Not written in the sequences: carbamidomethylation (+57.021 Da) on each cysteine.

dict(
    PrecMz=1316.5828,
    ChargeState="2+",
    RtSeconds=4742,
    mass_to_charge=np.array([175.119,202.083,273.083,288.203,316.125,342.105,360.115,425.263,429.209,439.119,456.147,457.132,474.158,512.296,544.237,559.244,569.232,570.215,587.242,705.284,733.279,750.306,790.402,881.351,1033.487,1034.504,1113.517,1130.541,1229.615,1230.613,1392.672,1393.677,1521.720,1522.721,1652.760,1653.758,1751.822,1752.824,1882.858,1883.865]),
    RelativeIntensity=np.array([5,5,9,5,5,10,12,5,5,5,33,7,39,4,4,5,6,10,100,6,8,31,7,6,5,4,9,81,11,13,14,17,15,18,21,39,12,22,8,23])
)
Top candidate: (carb)-DNSNLYMVMEYVPGGEMFSHLR
Probability correct: 99%
Could also be: none in contention
Modifications: carbamylation on the N-terminus
Elemental formula: C114H170N30O36S3
Calculated mass: 2631.1556 Da
Mass error: -1.7 ppm
Intensity explained: 93%
Bonds covered: 17 of 21
Peak assignments:
y1 175.119
NS internal 202.083
b2 273.083
y2 288.203
NSN internal 316.125
b3-H2O 342.105
b3 360.115
y3 425.263
NSNL internal 429.209
b4-H2O 456.147
b4-NH3 457.132
b4 474.158
y4 512.296
a5 559.244
b5-H2O 569.232
b5-NH3 570.215
b5 587.242
b6-NH3 733.279
b6 750.306
y6 790.402
b7 881.351
y9 1033.487
y10-NH3 1113.517
y10 1130.541
y11 1229.615
y11 iso1 1230.613
y12 1392.672
y12 iso1 1393.677
y13 1521.720
y13 iso1 1522.721
y14 1652.760
y14 iso1 1653.758
y15 1751.822
y15 iso1 1752.824
y16 1882.858

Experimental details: The biological material was derived from Homo sapiens. Recorded for this sample: clinical group: histologically normal; time: adult; material: monocytes; extract: basic reversed-phase peptide fractionation; method: basic reversed-phase fractionation, LTQ Orbitrap Elite; fraction: 02. Enzyme: trypsin. MS2 fragmentation method: HCD.